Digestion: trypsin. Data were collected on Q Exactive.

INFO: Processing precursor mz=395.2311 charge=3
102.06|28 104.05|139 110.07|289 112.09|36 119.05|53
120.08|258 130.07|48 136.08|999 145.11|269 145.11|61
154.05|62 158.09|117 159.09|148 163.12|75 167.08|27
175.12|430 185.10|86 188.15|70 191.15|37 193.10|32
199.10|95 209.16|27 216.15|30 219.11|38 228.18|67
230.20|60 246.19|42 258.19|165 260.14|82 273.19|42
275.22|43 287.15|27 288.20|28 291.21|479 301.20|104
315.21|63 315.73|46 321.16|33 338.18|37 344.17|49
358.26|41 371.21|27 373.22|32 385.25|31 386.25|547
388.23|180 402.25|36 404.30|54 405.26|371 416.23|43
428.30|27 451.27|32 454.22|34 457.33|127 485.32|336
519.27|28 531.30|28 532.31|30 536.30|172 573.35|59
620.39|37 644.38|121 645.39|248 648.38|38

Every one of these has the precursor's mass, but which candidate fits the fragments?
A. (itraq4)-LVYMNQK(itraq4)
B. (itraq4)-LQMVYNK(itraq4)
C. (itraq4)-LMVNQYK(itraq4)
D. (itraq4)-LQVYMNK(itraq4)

Answer: D
Matching the b and y ions to the spectrum gives 2 for A, 4 for B, 2 for C and 7 for D.

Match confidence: secure, 98%
Peak labels:
291.21  y1
405.26  y2
536.30  y3
258.19  b1
386.25  b2
485.32  b3
648.38  b4
388.23  y2-17
519.27  y3-17
260.14  y3-17^2
230.20  a1
358.26  a2
457.33  a3
620.39  a4
104.05  imm M
136.08  imm Y
145.11  intact tag